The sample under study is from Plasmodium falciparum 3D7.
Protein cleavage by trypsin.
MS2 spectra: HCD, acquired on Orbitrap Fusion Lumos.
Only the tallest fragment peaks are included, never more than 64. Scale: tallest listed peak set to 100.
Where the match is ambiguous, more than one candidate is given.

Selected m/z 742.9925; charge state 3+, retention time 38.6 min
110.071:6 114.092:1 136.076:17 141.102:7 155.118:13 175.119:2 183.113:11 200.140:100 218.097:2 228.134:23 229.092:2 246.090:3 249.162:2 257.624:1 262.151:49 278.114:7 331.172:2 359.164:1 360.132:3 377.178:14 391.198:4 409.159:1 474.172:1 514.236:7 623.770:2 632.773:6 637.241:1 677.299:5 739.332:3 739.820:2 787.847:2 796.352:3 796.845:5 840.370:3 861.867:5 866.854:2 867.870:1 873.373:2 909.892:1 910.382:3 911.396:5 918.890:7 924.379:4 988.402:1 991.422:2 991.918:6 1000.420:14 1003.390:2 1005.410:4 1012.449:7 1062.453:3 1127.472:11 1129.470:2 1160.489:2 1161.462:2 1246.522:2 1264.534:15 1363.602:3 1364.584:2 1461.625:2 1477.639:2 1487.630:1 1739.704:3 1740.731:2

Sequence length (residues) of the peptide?
Residue count: 18.

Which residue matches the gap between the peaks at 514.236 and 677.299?
Subtraction gives 163.063, which matches the residue mass of tyrosine (Y) (163.063).

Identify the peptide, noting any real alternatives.
NIYNMNNVHDTAYYHN(deam)SR
ID confidence: near certain
Also possible: none

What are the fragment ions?
y1 (175.119), y2 (262.151), y3 (377.178), y4 (514.236), y4^2 (257.624), y5 (677.299), y6 (840.370), y7 (911.396), y8 (1012.449), y9 (1127.472), y10 (1264.534), y10^2 (632.773), y11 (1363.602), y12 (1477.639), y12^2 (739.332), y13^2 (796.352), y14^2 (861.867), y15^2 (918.890), y16^2 (1000.420), b2 (228.134), b3 (391.198), y3-H2O (359.164), y10-H2O (1246.522), y10-H2O^2 (623.770), y15-H2O^2 (909.892), y15-NH3^2 (910.382), y16-H2O^2 (991.422), y16-NH3^2 (991.918), a2 (200.140), internal NM-CO (218.097), internal NN (229.092), internal NM (246.090), internal YN (278.114), internal NMN (360.132), imm H (110.071), imm Y (136.076)

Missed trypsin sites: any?
No missed sites.

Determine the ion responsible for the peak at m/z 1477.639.
Ion y12 is the peak at m/z 1477.639: the last 12 residues (NVHDTAYYHNSR), charge 1+.